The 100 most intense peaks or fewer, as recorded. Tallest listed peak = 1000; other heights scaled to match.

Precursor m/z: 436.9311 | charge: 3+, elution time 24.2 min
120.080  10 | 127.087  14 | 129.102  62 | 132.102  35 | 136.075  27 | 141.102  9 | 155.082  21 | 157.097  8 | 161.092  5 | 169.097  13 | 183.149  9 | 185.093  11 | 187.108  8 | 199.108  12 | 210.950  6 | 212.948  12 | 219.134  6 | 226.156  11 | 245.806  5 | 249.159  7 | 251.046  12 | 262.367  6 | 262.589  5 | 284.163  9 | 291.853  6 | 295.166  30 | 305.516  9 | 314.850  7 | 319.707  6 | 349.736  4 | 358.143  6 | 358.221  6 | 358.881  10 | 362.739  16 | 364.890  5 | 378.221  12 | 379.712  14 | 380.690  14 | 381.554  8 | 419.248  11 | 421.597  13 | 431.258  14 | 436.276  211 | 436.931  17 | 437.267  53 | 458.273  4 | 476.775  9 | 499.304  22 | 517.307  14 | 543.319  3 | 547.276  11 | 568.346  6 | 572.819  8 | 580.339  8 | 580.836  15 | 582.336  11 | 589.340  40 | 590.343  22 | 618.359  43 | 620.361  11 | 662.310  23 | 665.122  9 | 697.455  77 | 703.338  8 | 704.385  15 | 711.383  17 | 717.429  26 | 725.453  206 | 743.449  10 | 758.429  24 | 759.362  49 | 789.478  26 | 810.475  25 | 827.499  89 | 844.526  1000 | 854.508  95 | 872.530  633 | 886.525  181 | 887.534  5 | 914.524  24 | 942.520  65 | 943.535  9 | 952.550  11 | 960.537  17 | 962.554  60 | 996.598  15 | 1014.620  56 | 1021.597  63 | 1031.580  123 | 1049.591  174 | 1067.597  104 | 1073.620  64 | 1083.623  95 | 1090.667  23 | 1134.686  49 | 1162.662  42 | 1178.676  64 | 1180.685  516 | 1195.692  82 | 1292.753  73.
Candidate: KPSAKRAFKYI (confidence 0.99)
Mods: none
Chemical formula: C62H101N17O14
Theoretical neutral mass: 1307.7714 Da
Mass error: +0.1 ppm
Matched intensity: 22%
Source protein: Cleavage stimulation factor subunit 1 (CSTF1, Q05048)
Residues: 204-214
Taxon: Homo sapiens
Order not shown by the fragments: A4-F8
Matched peaks: 132.102 (y1), 295.166 (y2), 996.598 (y8), 1083.623 (y9), 1180.685 (y10), 226.156 (b2), 157.097 (b3++), 886.525 (b8), 1014.620 (b9), 589.340 (b10++), 1162.662 (y10-H2O), 582.336 (y10-NH3++), 499.304 (b9-NH3++), 580.339 (b10-H2O++), 580.836 (b10-NH3++), 431.258 (p-NH3+++), 436.931 (p+++), 120.080 (Imm-F), 136.075 (Imm-Y), 887.534 (b8 iso1)

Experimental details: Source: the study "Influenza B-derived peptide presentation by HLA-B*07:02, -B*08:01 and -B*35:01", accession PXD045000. The sample is from Homo sapiens. Sample details: strain: C1R.B*07:02; material: B-lymphoblastoid cells; genotype: transfected with HLA-B*07:02; treatment: uninfected; extract: HLA class I peptides immunopurified with W6/32 antibody; fraction: pool 6. Digestion protocol: none (no protease). The mass spectrometer used for acquisition was Q Exactive.